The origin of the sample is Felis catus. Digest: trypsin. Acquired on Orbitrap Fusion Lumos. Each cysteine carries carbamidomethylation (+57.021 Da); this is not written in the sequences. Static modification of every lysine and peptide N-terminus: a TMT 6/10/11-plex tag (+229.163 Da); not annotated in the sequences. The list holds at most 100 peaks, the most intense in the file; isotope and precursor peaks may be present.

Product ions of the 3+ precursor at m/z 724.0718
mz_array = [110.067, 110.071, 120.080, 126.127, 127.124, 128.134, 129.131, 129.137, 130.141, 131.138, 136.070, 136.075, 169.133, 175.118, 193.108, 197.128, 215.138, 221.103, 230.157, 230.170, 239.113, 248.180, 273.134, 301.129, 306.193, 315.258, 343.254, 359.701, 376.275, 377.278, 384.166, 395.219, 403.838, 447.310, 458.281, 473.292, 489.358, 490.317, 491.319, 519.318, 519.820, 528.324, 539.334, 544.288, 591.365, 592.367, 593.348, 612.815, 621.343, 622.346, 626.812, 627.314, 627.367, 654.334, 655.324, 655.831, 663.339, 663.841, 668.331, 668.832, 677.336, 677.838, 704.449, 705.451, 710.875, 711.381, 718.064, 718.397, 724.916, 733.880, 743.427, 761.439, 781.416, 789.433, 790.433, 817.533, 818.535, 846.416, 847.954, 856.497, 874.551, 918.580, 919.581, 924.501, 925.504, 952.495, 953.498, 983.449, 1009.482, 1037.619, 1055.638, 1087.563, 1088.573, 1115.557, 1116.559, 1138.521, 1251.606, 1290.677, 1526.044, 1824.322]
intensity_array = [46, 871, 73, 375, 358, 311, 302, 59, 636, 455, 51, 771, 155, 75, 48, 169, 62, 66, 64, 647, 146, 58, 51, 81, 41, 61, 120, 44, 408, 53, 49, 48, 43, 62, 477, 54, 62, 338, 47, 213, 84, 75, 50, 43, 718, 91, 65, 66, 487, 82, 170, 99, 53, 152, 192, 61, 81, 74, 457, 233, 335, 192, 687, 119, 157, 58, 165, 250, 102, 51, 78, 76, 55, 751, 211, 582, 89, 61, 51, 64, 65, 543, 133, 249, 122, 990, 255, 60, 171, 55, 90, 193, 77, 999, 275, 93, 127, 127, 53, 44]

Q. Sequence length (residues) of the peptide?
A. Residues: 14.

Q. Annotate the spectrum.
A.
1115.557 b7
952.495 b6
110.071 H immonium
136.075 Y immonium
789.433 b5
591.365 y3
704.449 y4
230.170 tag ion
130.141 reporter
817.533 y5
918.580 y6
621.343 b3
458.281 b2
668.331 b9-18^2
131.138 reporter
376.275 y1
126.127 reporter
127.124 reporter
490.317 y2
677.336 b9^2
128.134 reporter
129.131 reporter
1116.559 b7 iso1
953.498 b6 iso1
718.397 b4
924.501 a6
668.832 b9-18^2 iso1
519.318 y7-18^2
790.433 b5 iso1
1087.563 a7
677.838 b9^2 iso1
626.812 b8^2
197.128 TL-18 internal
718.064 p-18^3
239.113 HT internal
919.581 y6 iso1
925.504 a6 iso1
343.254 b1
705.451 y4 iso1
627.314 b8^2 iso1
592.367 y3 iso1
1055.638 y7
818.535 y5 iso1
519.820 y7-18^2 iso1
622.346 b3 iso1
301.129 YH internal
1088.573 a7 iso1
761.439 a5
528.324 y7^2
221.103 HT-18 internal
593.348 a3
215.138 TL internal
315.258 a1
129.137 reporter
1037.619 y7-18
781.416 b11-18^2
473.292 y2-17
377.278 y1 iso1
733.880 b10^2
847.954 y12-18^2
273.134 YH-28 internal
491.319 y2 iso1

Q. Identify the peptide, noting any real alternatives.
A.
1. LDYPAYYHTLITNK [confident, 99%]

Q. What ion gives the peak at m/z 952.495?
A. What appears at m/z 952.495 is b6, namely the first 6 residues (LDYPAY), charge 1+.

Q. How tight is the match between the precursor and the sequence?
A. A theoretical m/z of 724.0698 puts the error at +2.8 ppm.